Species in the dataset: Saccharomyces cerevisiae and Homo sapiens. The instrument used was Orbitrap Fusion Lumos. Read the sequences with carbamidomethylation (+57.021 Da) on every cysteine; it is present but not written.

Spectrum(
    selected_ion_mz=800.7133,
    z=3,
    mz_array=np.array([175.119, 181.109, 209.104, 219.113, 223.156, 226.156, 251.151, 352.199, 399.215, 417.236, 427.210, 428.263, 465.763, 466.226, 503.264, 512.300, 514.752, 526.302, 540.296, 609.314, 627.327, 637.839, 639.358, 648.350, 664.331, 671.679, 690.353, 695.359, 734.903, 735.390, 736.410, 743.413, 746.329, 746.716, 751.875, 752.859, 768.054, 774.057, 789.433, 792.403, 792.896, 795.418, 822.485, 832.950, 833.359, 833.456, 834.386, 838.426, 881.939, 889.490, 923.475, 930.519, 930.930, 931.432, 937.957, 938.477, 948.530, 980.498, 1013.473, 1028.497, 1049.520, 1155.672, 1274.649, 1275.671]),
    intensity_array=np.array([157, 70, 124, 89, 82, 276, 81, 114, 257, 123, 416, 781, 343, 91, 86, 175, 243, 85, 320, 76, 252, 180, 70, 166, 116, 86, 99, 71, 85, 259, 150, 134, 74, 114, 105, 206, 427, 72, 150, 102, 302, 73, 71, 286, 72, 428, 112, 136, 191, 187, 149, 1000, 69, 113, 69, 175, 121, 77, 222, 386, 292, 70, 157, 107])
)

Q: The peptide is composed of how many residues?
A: 23 amino acid residues.

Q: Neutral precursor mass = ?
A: 2399.118 Da, where the mass equals 3 times (m/z − 1.00728).

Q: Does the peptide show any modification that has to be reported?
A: Yes, specifically phosphorylation on S11 and phosphorylation on S19.

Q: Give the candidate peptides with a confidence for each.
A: {"FAAHISPAQGS[Phospho]PKPPPAAS[Phospho]PGVR": 0.99}

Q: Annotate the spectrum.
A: 930.519 y10-H3PO4 | 428.263 y4 | 768.054 precursor-H3PO4+++ | 427.210 b4 | 1028.497 y10 | 465.763 y10-H3PO4++ | 540.296 b5 | 1049.520 b11-H3PO4 | 226.156 int. PK | 399.215 a4 | 627.327 b6 | 514.752 y10++ | 881.939 y18-H3PO4++ | 637.839 b13-H3PO4++ | 512.300 a5 | 938.477 y19-H3PO4++ | 175.119 y1 | 736.410 y8-H3PO4 | 923.475 b9 | 838.426 y17-H3PO4++ | 209.104 int. AH | 417.236 y9-H3PO4++ | 931.432 y18++ iso1 | 834.386 y8 | 690.353 y14-H3PO4++ | 466.226 y9++ | 219.113 b2 | 223.156 int. HI-CO | 251.151 int. HI | 980.498 b10 | 609.314 b6-H2O | 795.418 b8 | 1155.672 y12-H3PO4 | 181.109 int. AH-CO | 639.358 y7-H3PO4 | 930.930 y18++ | 937.957 b19-H3PO4++

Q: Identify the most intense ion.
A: m/z 930.519 is due to y10-H3PO4, that is, the last 10 residues (PPPAASPGVR), charge 1+ after loss of phosphoric acid.

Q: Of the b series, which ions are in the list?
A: b2, b4, b5, b6, b8, b9 and b10.